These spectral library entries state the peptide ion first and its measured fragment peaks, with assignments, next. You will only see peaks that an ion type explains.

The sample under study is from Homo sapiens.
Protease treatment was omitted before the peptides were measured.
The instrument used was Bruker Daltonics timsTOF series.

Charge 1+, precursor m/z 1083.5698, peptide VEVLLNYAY
229.113   0.16 (b2)
328.179   0.45 (b3)
391.191   0.09 (internal-LNY)
413.274   0.10 (a4)
441.267   0.41 (b4)
504.272   0.10 (internal-LLNY)
526.360   0.18 (a5)
530.228   0.18 (y4)
554.350   0.53 (b5)
640.398   0.10 (a6)
651.364   0.25 (b6-NH3)
668.396   0.54 (b6)
739.365   0.13 (y6-NH3)
756.408   0.10 (y6)
803.462   0.10 (a7)
814.429   0.18 (b7-NH3)
831.453   1.00 (b7)
885.468   0.17 (b8-NH3)
902.482   0.12 (b8)
1065.553   0.58 (parent-H2O)
P(correct): 99%

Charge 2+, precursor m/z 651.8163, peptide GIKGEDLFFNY
279.093   0.10 (y2-NH3)
296.118   0.07 (y2)
426.164   0.11 (y3-NH3)
443.184   0.08 (y3)
485.265   0.09 (b5)
572.240   0.05 (y4-H2O)
582.282   0.13 (b6-H2O)
600.288   0.17 (b6)
685.387   0.12 (a7)
695.368   0.12 (b7-H2O)
713.377   0.85 (b7)
832.433   0.17 (a8)
842.427   0.14 (b8-H2O)
860.441   1.00 (b8)
979.507   0.04 (a9)
989.494   0.05 (b9-H2O)
1007.515   0.76 (b9)
1093.548   0.06 (a10)
1121.546   0.10 (b10)
1132.519   0.13 (y9)
P(correct): 99%

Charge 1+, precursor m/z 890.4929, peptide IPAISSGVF
282.176   0.32 (b3)
367.267   0.25 (a4)
395.263   0.47 (b4)
464.287   0.21 (b5-H2O)
482.281   1.00 (b5)
513.261   0.30 (internal-PAISSG)
569.347   0.16 (b6)
608.332   0.27 (b7-H2O)
609.316   0.43 (y6)
626.333   0.36 (b7)
697.418   0.75 (a8)
725.403   0.52 (b8)
777.407   0.14 (y8)
872.476   0.13 (parent-H2O)
P(correct): 99%